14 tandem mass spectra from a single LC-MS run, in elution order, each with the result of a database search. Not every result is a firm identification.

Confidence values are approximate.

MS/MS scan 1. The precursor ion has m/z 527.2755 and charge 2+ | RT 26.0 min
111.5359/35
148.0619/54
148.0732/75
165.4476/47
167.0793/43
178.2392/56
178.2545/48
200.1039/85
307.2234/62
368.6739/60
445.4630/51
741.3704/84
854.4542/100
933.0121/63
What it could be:
  AQLSHQVDR	90%
Fragment matches: y7 at 854.4542, b2 at 200.1039, y6 at 741.3704

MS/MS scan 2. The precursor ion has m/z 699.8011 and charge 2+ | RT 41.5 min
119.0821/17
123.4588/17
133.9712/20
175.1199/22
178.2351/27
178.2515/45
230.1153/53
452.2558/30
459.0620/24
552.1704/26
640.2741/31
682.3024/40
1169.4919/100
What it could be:
  TQNC(+57.02)NVDDYAAK	90%
Fragment matches: y10 at 1169.4919, b2 at 230.1153, y6 at 682.3024, y11-H2O++ at 640.2741, y4 at 452.2558

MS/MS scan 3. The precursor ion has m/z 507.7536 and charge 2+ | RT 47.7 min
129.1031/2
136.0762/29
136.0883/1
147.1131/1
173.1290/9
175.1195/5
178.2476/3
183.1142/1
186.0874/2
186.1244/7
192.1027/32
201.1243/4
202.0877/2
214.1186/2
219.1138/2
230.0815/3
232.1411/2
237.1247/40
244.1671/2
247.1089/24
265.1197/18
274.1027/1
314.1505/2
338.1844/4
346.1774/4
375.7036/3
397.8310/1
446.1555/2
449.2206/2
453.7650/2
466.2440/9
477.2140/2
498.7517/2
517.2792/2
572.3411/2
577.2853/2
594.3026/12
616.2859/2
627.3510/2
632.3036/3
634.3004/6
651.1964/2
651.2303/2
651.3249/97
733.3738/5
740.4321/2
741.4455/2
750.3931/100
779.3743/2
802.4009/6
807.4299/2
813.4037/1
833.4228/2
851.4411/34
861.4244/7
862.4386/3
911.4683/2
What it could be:
  YTVGQQYR	99%
Fragment matches: y6 at 750.3931, y5 at 651.3249, a2 at 237.1247, y7 at 851.4411, imm(Y) at 136.0762, b2-H2O at 247.1089, b2 at 265.1197, y4 at 594.3026, internal TV-CO at 173.1290, y3 at 466.2440, y5-NH3 at 634.3004, y6-NH3 at 733.3738, y1 at 175.1195, b3-H2O at 346.1774, internal TV at 201.1243, y2 at 338.1844, y6++ at 375.7036, y7-H2O at 833.4228, precursor-H2O++ at 498.7517, internal GQQ at 314.1505, y3-NH3 at 449.2206, internal GQ at 186.0874, internal GQQY at 477.2140, internal TV-H2O at 183.1142

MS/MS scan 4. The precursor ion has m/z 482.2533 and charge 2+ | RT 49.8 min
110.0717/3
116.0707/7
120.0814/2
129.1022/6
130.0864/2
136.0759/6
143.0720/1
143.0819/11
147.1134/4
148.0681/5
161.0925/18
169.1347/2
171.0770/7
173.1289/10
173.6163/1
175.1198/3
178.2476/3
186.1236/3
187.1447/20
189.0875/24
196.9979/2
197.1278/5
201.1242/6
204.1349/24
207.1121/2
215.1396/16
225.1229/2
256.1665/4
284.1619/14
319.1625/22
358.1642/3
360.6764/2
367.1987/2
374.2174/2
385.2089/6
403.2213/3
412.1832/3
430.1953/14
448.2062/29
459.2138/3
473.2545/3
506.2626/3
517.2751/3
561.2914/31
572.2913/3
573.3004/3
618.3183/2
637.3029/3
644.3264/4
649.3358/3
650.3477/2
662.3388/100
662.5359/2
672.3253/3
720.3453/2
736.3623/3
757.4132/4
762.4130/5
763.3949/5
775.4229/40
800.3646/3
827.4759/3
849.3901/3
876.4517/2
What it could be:
  STITIEDGK	99%
Fragment matches: y6 at 662.3388, y7 at 775.4229, y5 at 561.2914, y4 at 448.2062, b2 at 189.0875, y2 at 204.1349, y3 at 319.1625, internal TI-CO at 187.1447, a2 at 161.0925, internal TI at 215.1396, b3-H2O at 284.1619, y4-H2O at 430.1953, b2-H2O at 171.0770, y1-H2O at 129.1022, b4-H2O at 385.2089, internal TI-H2O at 197.1278, y7-H2O at 757.4132, y1 at 147.1134, y6-H2O at 644.3264, y2-H2O at 186.1236, internal TIED at 459.2138, b4 at 403.2213, precursor-H2O++ at 473.2545, internal IED at 358.1642, y1-NH3 at 130.0864

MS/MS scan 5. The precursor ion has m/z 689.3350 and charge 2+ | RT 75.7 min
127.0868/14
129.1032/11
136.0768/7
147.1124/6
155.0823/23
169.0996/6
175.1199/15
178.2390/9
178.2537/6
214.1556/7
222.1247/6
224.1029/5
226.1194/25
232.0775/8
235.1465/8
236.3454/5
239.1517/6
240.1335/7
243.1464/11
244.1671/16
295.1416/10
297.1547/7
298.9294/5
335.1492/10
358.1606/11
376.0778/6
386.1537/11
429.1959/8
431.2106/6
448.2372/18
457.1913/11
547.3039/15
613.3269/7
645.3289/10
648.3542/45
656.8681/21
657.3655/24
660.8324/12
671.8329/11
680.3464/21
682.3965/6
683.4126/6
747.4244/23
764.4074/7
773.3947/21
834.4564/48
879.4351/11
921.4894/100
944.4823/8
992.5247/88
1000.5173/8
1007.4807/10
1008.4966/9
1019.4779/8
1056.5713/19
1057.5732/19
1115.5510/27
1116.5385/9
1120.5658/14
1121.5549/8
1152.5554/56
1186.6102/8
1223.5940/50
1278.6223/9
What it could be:
  GPAC(+57.02)ASSVTVLC(+57.02)R	99%
Fragment matches: y8 at 921.4894, y9 at 992.5247, y10 at 1152.5554, y11 at 1223.5940, y7 at 834.4564, y5 at 648.3542, b3 at 226.1194, b2 at 155.0823, y6 at 747.4244, y3 at 448.2372, y1 at 175.1199, y4 at 547.3039, a2 at 127.0868, y12++ at 660.8324, b4 at 386.1537, b5 at 457.1913, y2 at 335.1492, a5 at 429.1959, internal AC(+57.02) at 232.0775, y3-NH3 at 431.2106, internal PA at 169.0996

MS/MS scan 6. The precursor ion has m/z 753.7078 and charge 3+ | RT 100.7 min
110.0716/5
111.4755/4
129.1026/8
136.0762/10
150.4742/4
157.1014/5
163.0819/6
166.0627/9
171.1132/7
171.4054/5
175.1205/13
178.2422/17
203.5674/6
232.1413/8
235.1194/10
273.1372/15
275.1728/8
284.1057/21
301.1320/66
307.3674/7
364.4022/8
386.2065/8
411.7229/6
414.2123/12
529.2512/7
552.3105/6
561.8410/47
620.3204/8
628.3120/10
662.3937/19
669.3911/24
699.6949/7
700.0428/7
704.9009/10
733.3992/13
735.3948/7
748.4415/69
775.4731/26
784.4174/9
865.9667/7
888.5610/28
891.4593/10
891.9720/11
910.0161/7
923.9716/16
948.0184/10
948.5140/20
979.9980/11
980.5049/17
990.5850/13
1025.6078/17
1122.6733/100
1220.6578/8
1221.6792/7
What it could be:
  YHIDVYTM(+15.99)TENKPVTIYR	90%
Fragment matches: y6 at 748.4415, b2 at 301.1320, y16++ isotope at 980.5049, a2 at 273.1372, y8 at 990.5850, y1 at 175.1205, b3 at 414.2123, y16++ at 979.9980, b5 at 628.3120, imm(Y) at 136.0762, y10 at 1220.6578, y4 at 552.3105, imm(H) at 110.0716

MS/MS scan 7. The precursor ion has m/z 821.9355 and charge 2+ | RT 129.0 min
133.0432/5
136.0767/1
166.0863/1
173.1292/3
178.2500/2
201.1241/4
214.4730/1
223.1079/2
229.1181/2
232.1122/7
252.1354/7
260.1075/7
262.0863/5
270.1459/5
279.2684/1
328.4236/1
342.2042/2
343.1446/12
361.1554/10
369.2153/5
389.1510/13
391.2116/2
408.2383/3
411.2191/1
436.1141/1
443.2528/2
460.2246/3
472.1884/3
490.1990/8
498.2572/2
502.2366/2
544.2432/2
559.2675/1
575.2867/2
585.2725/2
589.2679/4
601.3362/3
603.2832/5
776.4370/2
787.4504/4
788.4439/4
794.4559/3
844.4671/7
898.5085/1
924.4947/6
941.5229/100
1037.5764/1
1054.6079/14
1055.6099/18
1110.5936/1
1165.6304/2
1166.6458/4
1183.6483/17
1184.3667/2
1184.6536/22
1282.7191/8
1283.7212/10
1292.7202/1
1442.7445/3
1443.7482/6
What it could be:
  VTC(+57.02)VELPGPRPLTGF	99%
Fragment matches: y9 at 941.5229, y11 isotope at 1184.6536, y10 isotope at 1055.6099, y11 at 1183.6483, y10 at 1054.6079, internal C(+57.02)VE at 389.1510, b3-H2O at 343.1446, y12 isotope at 1283.7212, b3 at 361.1554, internal TC(+57.02)VE at 490.1990, y12 at 1282.7191, internal C(+57.02)V at 260.1075, internal C(+57.02)V-CO at 232.1122, internal PGP at 252.1354, y8 at 844.4671, y9-NH3 at 924.4947, imm(C(cam)) at 133.0432, internal TC(+57.02) at 262.0863, internal PLTG at 369.2153, b5 at 589.2679, y7 at 787.4504, b2 at 201.1241, internal PGPR at 408.2383, y13 at 1442.7445, b4 at 460.2246, a2 at 173.1292, internal VE at 229.1181, y11-H2O at 1165.6304, internal VEL at 342.2042, internal C(+57.02)VEL at 502.2366, y2 at 223.1079, y1 at 166.0863, y10-NH3 at 1037.5764

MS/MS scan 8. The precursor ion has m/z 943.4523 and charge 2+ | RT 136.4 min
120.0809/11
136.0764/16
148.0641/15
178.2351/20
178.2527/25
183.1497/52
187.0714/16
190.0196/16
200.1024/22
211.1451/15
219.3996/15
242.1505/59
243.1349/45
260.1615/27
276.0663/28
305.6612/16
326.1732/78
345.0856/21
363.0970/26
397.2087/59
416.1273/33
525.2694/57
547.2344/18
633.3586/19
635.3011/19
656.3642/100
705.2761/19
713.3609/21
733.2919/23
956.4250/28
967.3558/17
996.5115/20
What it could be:
  C(+57.02)DSALGEAGLGAQPIDAQI	90%
Fragment matches: y6 at 656.3642, internal PID at 326.1732, y2-H2O at 242.1505, internal PIDA at 397.2087, internal PIDAQ at 525.2694, y2-NH3 at 243.1349, b4-H2O at 416.1273, b10-H2O at 956.4250, b2 at 276.0663, y2 at 260.1615, b3 at 363.0970, b7 at 733.2919, b3-H2O at 345.0856

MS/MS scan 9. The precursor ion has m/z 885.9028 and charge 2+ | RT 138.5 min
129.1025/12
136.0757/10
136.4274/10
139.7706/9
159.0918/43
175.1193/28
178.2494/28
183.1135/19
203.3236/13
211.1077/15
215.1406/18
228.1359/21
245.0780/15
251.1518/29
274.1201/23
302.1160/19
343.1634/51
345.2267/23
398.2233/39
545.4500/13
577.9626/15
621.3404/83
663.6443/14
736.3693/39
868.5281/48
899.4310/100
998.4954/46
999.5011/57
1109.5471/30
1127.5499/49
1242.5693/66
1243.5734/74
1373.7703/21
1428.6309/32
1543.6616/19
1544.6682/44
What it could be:
  LNDWDEVYDFEAVR	99%
Fragment matches: y7 at 899.4310, y5 at 621.3404, y10 isotope at 1243.5734, y10 at 1242.5693, y8 isotope at 999.5011, b3 at 343.1634, y9 at 1127.5499, y8 at 998.4954, imm(W) at 159.0918, y6 at 736.3693, y11 at 1428.6309, y9-H2O at 1109.5471, y1 at 175.1193, y3 at 345.2267, internal DW-CO at 274.1201, b2 at 228.1359, y12 at 1543.6616, internal DW at 302.1160, internal DE at 245.0780, b2-NH3 at 211.1077, imm(Y) at 136.0757

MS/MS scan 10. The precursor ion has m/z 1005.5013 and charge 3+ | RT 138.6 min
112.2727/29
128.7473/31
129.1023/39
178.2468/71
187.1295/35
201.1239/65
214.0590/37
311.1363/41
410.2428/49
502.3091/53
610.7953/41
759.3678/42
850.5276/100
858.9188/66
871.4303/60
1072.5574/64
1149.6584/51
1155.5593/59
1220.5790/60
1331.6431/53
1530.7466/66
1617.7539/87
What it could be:
  DNKDADVLINSIVSAQLNEKDDDVVER	60%
Fragment matches: y14 at 1617.7539, y15++ at 858.9188, y13 at 1530.7466, y19++ at 1072.5574, b8 at 871.4303, y11 at 1331.6431

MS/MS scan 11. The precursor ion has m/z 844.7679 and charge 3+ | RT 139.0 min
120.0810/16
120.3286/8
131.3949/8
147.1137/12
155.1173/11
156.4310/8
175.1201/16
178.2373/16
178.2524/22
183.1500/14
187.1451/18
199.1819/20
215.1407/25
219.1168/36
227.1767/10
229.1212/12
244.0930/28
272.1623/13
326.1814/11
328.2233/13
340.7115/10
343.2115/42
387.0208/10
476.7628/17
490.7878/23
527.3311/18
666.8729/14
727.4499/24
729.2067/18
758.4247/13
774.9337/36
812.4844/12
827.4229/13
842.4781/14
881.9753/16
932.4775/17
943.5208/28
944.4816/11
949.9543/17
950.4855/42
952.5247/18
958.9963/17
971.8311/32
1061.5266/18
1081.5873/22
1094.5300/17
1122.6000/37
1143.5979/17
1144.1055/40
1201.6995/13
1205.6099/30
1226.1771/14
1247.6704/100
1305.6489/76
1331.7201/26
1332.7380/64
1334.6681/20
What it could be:
  M(+15.99)VPNRPGIAFVEFDTDSLAIPAR	90%
Fragment matches: y3 at 343.2115, y21++ isotope at 1144.1055, a2 at 219.1168, y11 at 1205.6099, y9 at 943.5208, y7 at 727.4499, y12 at 1334.6681, y5 at 527.3311, b9 at 952.5247, y21++ at 1143.5979, b9++ at 476.7628, imm(F) at 120.0810, y1 at 175.1201, y8 at 842.4781, internal SLA at 272.1623, y3-NH3 at 326.1814

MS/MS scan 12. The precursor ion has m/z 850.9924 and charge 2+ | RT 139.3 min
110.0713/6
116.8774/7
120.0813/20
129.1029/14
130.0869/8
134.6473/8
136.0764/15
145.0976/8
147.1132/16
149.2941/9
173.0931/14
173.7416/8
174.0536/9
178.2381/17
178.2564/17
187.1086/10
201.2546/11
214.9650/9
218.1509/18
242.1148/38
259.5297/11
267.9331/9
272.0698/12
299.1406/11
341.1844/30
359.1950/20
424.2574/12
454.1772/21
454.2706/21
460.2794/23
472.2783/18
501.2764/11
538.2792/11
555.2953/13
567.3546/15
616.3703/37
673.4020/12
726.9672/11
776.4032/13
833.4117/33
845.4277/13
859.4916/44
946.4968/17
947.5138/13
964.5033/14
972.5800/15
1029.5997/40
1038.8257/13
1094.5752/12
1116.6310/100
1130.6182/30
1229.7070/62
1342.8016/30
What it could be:
  TASVLISGLGSVGVEIAK	99%
Fragment matches: y12 at 1116.6310, y13 at 1229.7070, y9 at 859.4916, y11 at 1029.5997, b3-H2O at 242.1148, y6 at 616.3703, b4-H2O at 341.1844, y14 at 1342.8016, y4 at 460.2794, b5-H2O at 454.2706, b4 at 359.1950, b5 at 472.2783, y2 at 218.1509, y1 at 147.1132, y10 at 972.5800, b6-H2O at 567.3546, y1-H2O at 129.1029, b2 at 173.0931, internal SV at 187.1086, y1-NH3 at 130.0869, a2 at 145.0976

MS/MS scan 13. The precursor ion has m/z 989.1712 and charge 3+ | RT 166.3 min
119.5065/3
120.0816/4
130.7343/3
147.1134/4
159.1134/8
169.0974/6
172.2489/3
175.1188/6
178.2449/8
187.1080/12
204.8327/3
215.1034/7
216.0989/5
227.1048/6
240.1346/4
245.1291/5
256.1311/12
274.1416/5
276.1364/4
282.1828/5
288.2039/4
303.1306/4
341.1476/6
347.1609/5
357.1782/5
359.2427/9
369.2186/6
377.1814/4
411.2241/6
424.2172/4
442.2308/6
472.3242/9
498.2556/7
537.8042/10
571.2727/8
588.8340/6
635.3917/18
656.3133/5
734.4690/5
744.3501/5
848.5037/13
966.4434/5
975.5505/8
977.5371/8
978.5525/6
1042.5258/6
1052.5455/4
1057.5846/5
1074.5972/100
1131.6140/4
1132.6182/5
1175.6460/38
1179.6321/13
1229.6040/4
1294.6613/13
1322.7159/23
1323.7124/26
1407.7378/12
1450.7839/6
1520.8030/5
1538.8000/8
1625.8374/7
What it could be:
  SVSPAIEMNLEGLSSQFTPENVYLALR	99%
Fragment matches: y9 at 1074.5972, y10 at 1175.6460, y11 isotope at 1323.7124, y11 at 1322.7159, y5 at 635.3917, y7 at 848.5037, b3-H2O at 256.1311, b2 at 187.1080, y9++ at 537.8042, y3 at 359.2427, y4 at 472.3242, a2 at 159.1134, y8 at 977.5371, y1 at 175.1188, internal PEN at 341.1476, internal PAIE at 411.2241, b2-H2O at 169.0974, internal PE at 227.1048, b10 at 1042.5258, y12 at 1450.7839, b5 at 442.2308, y6 at 734.4690, internal SQ at 216.0989, y9-NH3 at 1057.5846, b3 at 274.1416, internal PAI at 282.1828, y13-NH3 at 1520.8030, internal PAIEMN at 656.3133, internal NLE at 357.1782, internal SSQ at 303.1306, b5-H2O at 424.2172, internal QFT at 377.1814, internal QF at 276.1364, imm(F) at 120.0816, y2 at 288.2039

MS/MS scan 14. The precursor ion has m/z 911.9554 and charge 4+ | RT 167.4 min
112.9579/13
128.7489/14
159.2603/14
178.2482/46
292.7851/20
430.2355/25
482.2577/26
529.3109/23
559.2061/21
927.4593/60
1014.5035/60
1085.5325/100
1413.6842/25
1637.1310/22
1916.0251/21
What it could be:
  SSGVVVSTVAFDQDGDEALLAGLTNIASPNYAFTSK	60%
Fragment matches: y10 at 1085.5325, y9 at 1014.5035, y8 at 927.4593, y4 at 482.2577, b5 at 430.2355, y13 at 1413.6842

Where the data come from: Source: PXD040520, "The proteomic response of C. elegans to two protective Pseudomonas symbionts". This sample is of Caenorhabditis elegans origin. The study asks how two protective Pseudomonas isolates from the natural C. elegans microbiota change the host proteome. Wild-type worms were raised on peptone-free medium plates with lawns of P. lurida MYb11, P. fluorescens MYb115 or the control E. coli OP50, and were harvested as young adults, with four biological replicates per diet. The sample: material: whole body; genotype: wild type; treatment: Pseudomonas lurida MYb11; time: 12 h post L4 (young adult); medium: peptone-free medium plates. The peptides result from digestion with trypsin. Fragmentation: HCD; instrument: Orbitrap Fusion Lumos.